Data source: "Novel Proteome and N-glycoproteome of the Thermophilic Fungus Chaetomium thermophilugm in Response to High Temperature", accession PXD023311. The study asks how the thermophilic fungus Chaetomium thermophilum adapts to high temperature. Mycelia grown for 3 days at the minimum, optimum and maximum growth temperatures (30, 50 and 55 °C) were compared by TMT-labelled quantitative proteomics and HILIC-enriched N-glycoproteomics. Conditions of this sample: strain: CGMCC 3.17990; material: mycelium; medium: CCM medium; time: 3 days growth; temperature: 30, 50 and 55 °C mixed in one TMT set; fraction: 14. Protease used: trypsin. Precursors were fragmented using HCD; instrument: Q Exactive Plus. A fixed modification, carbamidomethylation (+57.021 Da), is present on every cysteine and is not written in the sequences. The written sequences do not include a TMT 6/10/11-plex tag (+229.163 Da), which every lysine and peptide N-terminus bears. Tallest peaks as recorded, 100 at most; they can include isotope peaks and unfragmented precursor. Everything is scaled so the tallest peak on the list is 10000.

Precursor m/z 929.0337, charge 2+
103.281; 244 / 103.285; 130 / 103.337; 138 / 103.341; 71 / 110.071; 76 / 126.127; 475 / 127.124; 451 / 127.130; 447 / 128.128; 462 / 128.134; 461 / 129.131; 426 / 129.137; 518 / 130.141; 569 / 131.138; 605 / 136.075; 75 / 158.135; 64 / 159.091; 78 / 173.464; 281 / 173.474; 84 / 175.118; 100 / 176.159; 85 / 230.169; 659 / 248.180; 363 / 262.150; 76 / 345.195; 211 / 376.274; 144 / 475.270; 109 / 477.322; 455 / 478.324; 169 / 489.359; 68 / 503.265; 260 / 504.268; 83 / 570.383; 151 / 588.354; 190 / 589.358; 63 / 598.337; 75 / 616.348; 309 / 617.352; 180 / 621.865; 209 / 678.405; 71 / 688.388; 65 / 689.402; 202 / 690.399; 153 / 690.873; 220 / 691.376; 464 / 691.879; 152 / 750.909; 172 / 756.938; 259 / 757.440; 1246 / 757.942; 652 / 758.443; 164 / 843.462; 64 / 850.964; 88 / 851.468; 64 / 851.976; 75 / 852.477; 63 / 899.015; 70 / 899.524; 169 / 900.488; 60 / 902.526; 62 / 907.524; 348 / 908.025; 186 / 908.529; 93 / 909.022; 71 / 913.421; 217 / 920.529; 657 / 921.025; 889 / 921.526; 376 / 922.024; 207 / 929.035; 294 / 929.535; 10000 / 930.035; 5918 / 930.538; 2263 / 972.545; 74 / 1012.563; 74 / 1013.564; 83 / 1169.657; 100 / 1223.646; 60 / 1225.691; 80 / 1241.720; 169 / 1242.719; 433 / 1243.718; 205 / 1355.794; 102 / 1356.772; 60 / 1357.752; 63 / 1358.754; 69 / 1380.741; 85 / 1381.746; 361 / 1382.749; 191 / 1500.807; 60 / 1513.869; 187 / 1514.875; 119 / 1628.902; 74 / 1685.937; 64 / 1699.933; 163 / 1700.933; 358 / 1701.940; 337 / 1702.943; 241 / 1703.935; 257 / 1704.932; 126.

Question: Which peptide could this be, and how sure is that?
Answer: DGTLPWLRPDTK (confidence 0.99)

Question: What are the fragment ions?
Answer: 376.274 -> y1, 477.322 -> y2, 689.402 -> y4, 1241.720 -> y8, 756.938 -> y11++, 345.195 -> b1, 503.265 -> b3, 616.348 -> b4, 1012.563 -> b7, 1380.741 -> b10, 690.873 -> b10++, 598.337 -> b4-H2O, 475.270 -> a3, 588.354 -> a4, 929.035 -> precursor++, 159.091 -> W immonium, 230.169 -> cleaved tag, 126.127 -> reporter ion, 127.124 -> reporter ion, 127.130 -> reporter ion, 128.128 -> reporter ion, 128.134 -> reporter ion, 129.131 -> reporter ion, 129.137 -> reporter ion, 130.141 -> reporter ion, 131.138 -> reporter ion, 478.324 -> y2 isotope, 504.268 -> b3 isotope, 589.358 -> a4 isotope, 617.352 -> b4 isotope, 690.399 -> y4 isotope, 1013.564 -> b7 isotope

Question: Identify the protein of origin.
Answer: S-adenosylmethionine synthase (CTHT_0009260, G0S098, Chaetomium thermophilum), residues 173 to 184.

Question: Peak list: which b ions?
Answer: b1, b3, b4, b7 and b10.

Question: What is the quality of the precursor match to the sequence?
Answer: The m/z should be 929.0354 in theory, so the error is -1.8 ppm.